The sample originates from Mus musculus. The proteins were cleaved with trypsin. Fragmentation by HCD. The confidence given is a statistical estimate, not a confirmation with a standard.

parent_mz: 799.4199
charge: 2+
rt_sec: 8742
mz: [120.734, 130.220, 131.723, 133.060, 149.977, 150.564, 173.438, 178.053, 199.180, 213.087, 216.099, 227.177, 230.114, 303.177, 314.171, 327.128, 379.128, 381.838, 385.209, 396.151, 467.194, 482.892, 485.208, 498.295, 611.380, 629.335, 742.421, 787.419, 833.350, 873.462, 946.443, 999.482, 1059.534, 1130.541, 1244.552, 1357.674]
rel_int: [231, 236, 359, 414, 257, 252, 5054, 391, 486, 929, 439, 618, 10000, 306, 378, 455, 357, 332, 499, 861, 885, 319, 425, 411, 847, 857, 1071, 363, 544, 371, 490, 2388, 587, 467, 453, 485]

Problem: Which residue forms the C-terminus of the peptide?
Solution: Asparagine, i.e. N.

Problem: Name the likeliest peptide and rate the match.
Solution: LILAEAMMEGLPVPN (prob. 99%)

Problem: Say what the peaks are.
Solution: {"133.06": "y1", "230.11": "y2", "227.18": "b2", "611.38": "b6", "742.42": "b7", "873.46": "b8", "1059.53": "b10", "213.09": "y2-NH3", "199.18": "a2", "314.17": "LAE internal", "385.21": "LAEA internal"}

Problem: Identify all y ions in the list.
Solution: y1 and y2.

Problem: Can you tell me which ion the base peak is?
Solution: At m/z 230.114: y2, corresponding to the last 2 residues (PN), charge 1+.